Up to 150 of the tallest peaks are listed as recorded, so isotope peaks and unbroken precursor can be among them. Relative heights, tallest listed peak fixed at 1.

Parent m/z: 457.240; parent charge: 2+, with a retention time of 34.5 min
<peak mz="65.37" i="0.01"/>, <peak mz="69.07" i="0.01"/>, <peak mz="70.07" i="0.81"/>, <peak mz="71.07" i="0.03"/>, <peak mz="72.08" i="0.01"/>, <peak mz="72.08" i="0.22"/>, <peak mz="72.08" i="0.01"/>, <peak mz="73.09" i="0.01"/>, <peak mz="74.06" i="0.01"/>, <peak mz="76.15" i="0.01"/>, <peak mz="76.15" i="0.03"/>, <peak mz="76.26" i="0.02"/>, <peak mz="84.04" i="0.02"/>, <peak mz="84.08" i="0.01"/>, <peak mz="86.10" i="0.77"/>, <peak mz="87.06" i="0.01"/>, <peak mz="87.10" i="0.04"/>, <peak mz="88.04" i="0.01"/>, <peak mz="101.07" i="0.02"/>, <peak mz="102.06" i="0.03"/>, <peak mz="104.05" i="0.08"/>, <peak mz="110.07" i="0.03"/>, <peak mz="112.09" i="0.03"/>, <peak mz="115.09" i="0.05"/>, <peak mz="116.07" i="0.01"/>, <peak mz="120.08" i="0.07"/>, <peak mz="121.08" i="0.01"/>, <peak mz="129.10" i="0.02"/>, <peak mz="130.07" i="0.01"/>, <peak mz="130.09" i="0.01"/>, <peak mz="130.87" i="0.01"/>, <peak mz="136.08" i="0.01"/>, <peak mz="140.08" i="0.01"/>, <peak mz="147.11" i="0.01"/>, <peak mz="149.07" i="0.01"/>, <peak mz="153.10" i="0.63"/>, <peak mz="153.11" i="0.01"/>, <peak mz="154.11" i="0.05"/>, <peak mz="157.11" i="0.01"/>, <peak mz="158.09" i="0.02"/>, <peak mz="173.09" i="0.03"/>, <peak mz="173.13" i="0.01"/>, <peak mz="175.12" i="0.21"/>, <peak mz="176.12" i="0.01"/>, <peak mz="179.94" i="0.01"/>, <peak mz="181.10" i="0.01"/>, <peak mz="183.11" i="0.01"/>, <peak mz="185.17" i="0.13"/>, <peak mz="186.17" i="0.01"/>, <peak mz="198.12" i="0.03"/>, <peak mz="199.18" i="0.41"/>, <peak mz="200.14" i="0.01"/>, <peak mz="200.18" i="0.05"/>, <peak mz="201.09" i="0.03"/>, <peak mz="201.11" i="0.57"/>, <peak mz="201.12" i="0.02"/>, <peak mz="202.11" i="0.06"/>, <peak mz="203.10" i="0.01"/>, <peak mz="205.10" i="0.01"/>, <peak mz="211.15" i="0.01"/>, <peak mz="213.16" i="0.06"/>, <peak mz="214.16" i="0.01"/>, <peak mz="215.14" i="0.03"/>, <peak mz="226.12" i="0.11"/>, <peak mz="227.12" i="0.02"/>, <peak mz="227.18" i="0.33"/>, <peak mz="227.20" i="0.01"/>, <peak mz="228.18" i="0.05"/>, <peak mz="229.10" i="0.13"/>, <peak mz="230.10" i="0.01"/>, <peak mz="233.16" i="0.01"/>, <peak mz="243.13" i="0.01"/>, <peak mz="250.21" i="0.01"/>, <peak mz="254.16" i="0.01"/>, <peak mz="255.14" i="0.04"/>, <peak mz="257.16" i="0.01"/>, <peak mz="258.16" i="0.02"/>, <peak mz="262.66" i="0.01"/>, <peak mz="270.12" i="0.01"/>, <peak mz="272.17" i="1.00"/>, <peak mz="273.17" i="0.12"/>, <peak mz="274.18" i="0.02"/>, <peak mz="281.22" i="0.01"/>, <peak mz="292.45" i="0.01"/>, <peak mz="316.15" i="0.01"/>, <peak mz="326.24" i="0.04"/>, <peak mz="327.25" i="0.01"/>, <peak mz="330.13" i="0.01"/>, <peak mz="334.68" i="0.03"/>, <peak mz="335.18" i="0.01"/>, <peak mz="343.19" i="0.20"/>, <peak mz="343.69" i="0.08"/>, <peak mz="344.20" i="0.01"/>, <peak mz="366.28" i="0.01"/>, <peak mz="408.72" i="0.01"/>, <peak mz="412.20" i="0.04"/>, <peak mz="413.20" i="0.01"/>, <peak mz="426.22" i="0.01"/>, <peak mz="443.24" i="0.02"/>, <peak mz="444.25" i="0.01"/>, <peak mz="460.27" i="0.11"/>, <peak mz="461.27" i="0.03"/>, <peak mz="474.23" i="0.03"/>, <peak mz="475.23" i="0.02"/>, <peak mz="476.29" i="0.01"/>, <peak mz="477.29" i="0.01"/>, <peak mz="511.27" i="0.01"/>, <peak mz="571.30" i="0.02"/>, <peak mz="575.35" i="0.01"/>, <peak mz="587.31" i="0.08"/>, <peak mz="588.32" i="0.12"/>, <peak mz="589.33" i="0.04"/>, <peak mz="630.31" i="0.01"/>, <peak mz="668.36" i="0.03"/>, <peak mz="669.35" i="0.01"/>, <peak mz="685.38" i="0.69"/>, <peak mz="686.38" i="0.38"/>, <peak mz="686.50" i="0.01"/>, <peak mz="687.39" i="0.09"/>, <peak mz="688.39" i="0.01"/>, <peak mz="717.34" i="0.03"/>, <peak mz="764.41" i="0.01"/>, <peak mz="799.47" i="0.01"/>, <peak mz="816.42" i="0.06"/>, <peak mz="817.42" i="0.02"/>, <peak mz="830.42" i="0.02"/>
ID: PMPQWVR [very strong, 99%]
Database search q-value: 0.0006
Residues the ladder does not order: W5-V6
Explained peaks: {"70.07": "immonium P", "685.38": "y5", "201.11": "a2", "686.38": "y5 isotope", "72.08": "immonium V", "175.12": "y1", "343.19": "y5++", "229.10": "b2", "588.32": "y4", "226.12": "int(PQ)", "460.27": "y3", "687.39": "y5 2nd isotope", "104.05": "immonium M", "343.69": "y5++ isotope", "202.11": "a2 isotope", "816.42": "y6", "412.20": "int(PQW)", "589.33": "y4 isotope", "668.36": "y5-NH3", "198.12": "int(PQ-CO)", "71.07": "immonium P isotope", "334.68": "y5-NH3++", "461.27": "y3 isotope", "112.09": "immonium R-NH3", "443.24": "y3-NH3", "571.30": "y4-NH3", "84.04": "immonium Q-NH3", "817.42": "y6 isotope", "158.09": "y1-NH3", "101.07": "immonium Q", "227.12": "int(PQ) isotope", "669.35": "y5-NH3 isotope", "408.72": "y6++", "335.18": "y5-NH3++ isotope", "511.27": "int(PQWV)", "688.39": "y5 3rd isotope", "257.16": "y2-NH3", "413.20": "int(PQW) isotope", "176.12": "y1 isotope", "73.09": "immonium V isotope", "344.20": "y5++ 2nd isotope", "230.10": "b2 isotope", "444.25": "y3-NH3 isotope", "157.11": "y1-H2O"}

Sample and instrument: The peptides result from digestion with trypsin. MS2 fragmentation method: HCD.